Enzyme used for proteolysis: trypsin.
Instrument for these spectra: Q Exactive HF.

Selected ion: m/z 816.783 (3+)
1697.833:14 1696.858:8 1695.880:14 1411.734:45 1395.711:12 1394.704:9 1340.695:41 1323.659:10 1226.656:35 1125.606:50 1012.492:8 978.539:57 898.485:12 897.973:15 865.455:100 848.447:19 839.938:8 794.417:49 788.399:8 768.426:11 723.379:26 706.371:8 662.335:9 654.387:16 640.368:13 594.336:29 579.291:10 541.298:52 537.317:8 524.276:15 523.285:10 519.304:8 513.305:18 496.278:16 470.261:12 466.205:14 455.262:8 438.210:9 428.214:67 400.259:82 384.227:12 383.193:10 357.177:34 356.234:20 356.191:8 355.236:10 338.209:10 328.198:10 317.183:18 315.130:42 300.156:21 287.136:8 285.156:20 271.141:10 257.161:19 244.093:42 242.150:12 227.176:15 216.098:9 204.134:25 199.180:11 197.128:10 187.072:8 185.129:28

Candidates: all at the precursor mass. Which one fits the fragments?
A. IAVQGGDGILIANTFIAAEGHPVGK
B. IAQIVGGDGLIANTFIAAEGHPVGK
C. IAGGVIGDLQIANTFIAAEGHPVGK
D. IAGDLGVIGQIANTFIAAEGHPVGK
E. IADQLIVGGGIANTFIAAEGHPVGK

E
The b and y ion matches total 14 for A, 14 for B, 15 for C, 17 for D and 21 for E.

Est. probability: 0.99
Explained peaks: 185.129 b2; 187.072 int(AD); 197.128 int(PV); 199.180 int(LI-CO); 204.134 y2; 216.098 int(NT); 227.176 int(LI); 242.150 int(QL); 244.093 int(DQ); 271.141 int(VGGG); 285.156 int(GGGI); 287.136 int(ANT); 300.156 b3; 315.130 int(ADQ); 355.236 int(QLI); 356.191 int(GIAN); 357.177 int(DQL); 400.259 y4; 428.214 b4; 470.261 int(DQLI); 513.305 a5; 523.285 b5-H2O; 524.276 b5-NH3; 537.317 y5; 541.298 b5; 594.336 y6; 654.387 b6; 662.335 y13-NH3^2; 706.371 y14^2; 723.379 y7; 794.417 y8; 839.938 y18-NH3^2; 848.447 y18^2; 865.455 y9; 897.973 y19^2; 978.539 y10; 1125.606 y11; 1226.656 y12; 1340.695 y13; 1394.704 y14-NH3; 1395.711 y14-NH3 iso1; 1411.734 y14; 1695.880 y18